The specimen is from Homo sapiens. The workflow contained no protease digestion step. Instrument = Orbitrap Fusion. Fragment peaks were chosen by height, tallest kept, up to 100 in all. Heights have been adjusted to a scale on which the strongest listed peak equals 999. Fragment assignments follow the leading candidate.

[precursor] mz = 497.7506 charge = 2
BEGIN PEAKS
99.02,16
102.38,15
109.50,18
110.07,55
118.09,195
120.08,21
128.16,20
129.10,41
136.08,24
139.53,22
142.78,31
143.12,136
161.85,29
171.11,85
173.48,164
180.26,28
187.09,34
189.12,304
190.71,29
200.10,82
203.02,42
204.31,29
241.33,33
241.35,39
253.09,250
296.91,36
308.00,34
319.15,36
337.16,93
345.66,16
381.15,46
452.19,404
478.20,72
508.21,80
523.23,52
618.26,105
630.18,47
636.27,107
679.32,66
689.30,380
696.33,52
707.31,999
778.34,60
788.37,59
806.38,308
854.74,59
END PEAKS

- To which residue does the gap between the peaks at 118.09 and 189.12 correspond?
  With a residue mass of 71.04, alanine (A) matches the gap of 71.03.

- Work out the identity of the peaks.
  707.31 (b7) | 452.19 (b4) | 689.30 (b7-H2O) | 806.38 (b8) | 189.12 (y2) | 253.09 (HD internal) | 118.09 (y1) | 636.27 (b6) | 618.26 (b6-H2O) | 337.16 (b3) | 171.11 (y2-H2O) | 200.10 (b2) | 478.20 (QHDP internal) | 679.32 (a7) | 788.37 (b8-H2O) | 110.07 (immonium H) | 381.15 (QHD internal) | 319.15 (b3-H2O)

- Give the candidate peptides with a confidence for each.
  AQHDPSAVAV, 0.99